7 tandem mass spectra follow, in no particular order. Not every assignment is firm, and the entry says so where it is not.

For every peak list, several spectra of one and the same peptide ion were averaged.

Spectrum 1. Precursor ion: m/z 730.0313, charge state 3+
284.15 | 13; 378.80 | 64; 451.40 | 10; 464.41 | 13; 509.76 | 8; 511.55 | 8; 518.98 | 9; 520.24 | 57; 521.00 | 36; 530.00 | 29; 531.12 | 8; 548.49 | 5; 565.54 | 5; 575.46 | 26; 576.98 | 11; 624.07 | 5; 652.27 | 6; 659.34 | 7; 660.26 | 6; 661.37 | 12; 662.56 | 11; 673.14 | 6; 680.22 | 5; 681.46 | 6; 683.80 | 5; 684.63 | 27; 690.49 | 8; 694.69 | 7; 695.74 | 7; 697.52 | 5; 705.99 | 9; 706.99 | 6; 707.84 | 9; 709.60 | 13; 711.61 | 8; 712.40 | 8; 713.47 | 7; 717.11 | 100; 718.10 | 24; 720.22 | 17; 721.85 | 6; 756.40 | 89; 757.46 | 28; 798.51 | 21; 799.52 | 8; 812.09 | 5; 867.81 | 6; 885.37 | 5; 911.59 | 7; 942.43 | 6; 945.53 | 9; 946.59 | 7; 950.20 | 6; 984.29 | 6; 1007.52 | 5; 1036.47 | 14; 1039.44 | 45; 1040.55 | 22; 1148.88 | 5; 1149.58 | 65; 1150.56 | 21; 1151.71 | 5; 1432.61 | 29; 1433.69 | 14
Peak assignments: 378.80 y6++ | 518.98 b7++ | 520.24 y9++ | 575.46 b8++ | 576.98 y10++ | 652.27 b10++ | 659.34 y5+ | 717.11 b11++ | 756.40 y6+ | 757.46 y6+ isotope | 885.37 y7+ | 942.43 y8+ | 1007.52 b16++ | 1036.47 b7+ | 1039.44 y9+ | 1040.55 y9+ isotope | 1149.58 b8+ | 1150.56 b8+ isotope | 1432.61 b11+ | 1433.69 b11+ isotope
Candidate peptides:
1. [iTRAQ8plex]-N[Deamidated]GGQLTC[Carbamidomethyl]LPGEPPC[Carbamidomethyl]LNR (probable)
2. [iTRAQ8plex]-NGGQ[Deamidated]LTC[Carbamidomethyl]LPGEPPC[Carbamidomethyl]LNR (unlikely)
These differ only in where the modification sits.
Cleavages seen: 7 of 16; Organism: Arabidopsis thaliana; Order not shown by the fragments: N1-C7, P13-N16

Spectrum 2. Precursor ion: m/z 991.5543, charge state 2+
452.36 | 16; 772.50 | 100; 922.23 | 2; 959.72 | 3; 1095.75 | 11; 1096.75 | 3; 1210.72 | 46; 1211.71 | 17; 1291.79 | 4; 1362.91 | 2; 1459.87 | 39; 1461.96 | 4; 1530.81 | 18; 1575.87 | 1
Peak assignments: 452.36 b1+ | 772.50 y8+ | 1095.75 b8+ | 1096.75 b8+ isotope | 1210.72 b9+ | 1211.71 b9+ isotope | 1291.79 y13+ | 1459.87 y15+ | 1530.81 y16+
Candidate peptides:
1. [iTRAQ8plex]-FAPAYAGIN[Deamidated]GLGVSLAR (probable)
Cleavages seen: 5 of 16; Organism: Arabidopsis thaliana; Order not shown by the fragments: P3-A4, Y5-I8, G10-R17

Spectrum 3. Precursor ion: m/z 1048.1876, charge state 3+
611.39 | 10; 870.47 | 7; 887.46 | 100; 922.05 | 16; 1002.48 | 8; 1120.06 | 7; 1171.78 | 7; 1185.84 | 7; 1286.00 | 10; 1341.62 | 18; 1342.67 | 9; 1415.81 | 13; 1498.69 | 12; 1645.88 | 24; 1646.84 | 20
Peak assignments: 870.47 y7-NH3+ | 887.46 y7+ | 922.05 y15++ | 1002.48 y8+ | 1171.78 b9+ | 1185.84 y20++ | 1286.00 b21++ | 1341.62 y11+ | 1342.67 y11+ isotope | 1415.81 b11+ | 1645.88 b13+ | 1646.84 b13+ isotope
Candidate peptides:
1. [iTRAQ8plex]-QLVGATLLAEDDDRPELDEGEFYSR (probable)
Cleavages seen: 9 of 24; Order not shown by the fragments: Q1-A5, T6-A9, P15-L17, E19-E21, F22-R25

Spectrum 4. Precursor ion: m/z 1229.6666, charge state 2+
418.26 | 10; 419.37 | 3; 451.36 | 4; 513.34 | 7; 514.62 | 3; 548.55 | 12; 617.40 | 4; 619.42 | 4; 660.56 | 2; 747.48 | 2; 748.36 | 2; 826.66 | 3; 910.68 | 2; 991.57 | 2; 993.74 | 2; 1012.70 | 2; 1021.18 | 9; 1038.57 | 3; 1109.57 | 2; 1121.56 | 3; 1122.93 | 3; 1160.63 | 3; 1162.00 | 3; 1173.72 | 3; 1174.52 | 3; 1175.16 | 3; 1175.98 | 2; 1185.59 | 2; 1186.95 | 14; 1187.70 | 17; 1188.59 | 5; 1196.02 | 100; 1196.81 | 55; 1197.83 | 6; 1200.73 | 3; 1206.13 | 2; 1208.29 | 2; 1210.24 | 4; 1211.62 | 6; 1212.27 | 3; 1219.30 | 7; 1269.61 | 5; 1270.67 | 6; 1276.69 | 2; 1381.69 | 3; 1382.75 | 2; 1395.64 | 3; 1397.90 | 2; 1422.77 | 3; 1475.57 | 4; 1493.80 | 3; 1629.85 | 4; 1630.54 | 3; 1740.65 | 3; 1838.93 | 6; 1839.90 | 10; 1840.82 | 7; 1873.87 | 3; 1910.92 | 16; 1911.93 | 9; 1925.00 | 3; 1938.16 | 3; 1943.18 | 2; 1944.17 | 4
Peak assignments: 418.26 b1+ | 419.37 b1+ isotope | 451.36 y1+ | 548.55 y2+ | 619.42 y3+ | 991.57 y6+ | 1021.18 y16++ | 1160.63 b9-H2O+ | 1381.69 y9+ | 1382.75 y9+ isotope | 1629.85 y11+ | 1839.90 b14+ | 1840.82 b14+ isotope | 1910.92 b15+ | 1911.93 b15+ isotope
Candidate peptides:
1. [iTRAQ8plex]-LPGGSITFTC[Carbamidomethyl]ESWVAPK[iTRAQ8plex] (probable)
Cleavages seen: 7 of 16; Organism: Arabidopsis thaliana; Order not shown by the fragments: P2-I6, T7-F8, T9-E11, S12-V14

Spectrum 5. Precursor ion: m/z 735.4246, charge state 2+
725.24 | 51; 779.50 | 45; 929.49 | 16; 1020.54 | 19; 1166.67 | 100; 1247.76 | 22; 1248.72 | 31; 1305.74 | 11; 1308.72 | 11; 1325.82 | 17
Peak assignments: 779.50 y4+
Candidate peptides:
1. [iTRAQ8plex]-EAADQSLK[iTRAQ8plex] (possible)

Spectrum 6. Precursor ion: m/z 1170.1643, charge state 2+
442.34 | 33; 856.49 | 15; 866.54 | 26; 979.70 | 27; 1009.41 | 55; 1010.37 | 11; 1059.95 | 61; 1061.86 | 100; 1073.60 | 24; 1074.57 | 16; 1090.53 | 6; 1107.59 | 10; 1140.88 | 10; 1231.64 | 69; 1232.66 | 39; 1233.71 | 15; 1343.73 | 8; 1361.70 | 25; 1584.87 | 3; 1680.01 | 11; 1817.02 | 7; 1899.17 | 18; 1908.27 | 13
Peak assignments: 442.34 y4+ | 856.49 y8+ | 866.54 b2+ | 979.70 b3+ | 1073.60 y10+ | 1074.57 y10+ isotope | 1090.53 b4-H2O+ | 1231.64 y12+ | 1232.66 y12+ isotope | 1343.73 y13-NH3+ | 1584.87 b9+ | 1680.01 b10-H2O+
Candidate peptides:
1. [iTRAQ8plex]-EK[iTRAQ8plex]LEASGC[Carbamidomethyl]TLTVLPGR (probable)
Cleavages seen: 7 of 15; Organism: Arabidopsis thaliana; Order not shown by the fragments: E1-K2, A5-S6, G7-C8, L10-V12, L13-R16

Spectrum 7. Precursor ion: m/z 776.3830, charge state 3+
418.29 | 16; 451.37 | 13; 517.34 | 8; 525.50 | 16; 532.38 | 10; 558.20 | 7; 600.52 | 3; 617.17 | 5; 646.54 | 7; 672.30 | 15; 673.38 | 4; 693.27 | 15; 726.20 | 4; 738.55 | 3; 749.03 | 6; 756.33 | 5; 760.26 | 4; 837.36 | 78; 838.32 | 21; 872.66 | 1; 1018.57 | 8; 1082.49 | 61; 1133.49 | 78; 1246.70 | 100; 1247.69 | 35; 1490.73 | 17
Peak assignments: 418.29 b1+ | 517.34 b2+ | 532.38 y9-H2O++ | 672.30 b10++ | 837.36 y7+ | 838.32 y7+ isotope | 1018.57 b7+ | 1133.49 b8+ | 1246.70 b9+ | 1247.69 b9+ isotope | 1490.73 b11+
Candidate peptides:
1. [iTRAQ8plex]-IVEGDAEDLPFPTDYADR (probable)
Cleavages seen: 7 of 17; Organism: Arabidopsis thaliana; Order not shown by the fragments: E3-E7, P12-R18

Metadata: Organism: Arabidopsis thaliana. MS2 fragmentation method: CID. Expect fragment mass errors of up to 0.5 m/z.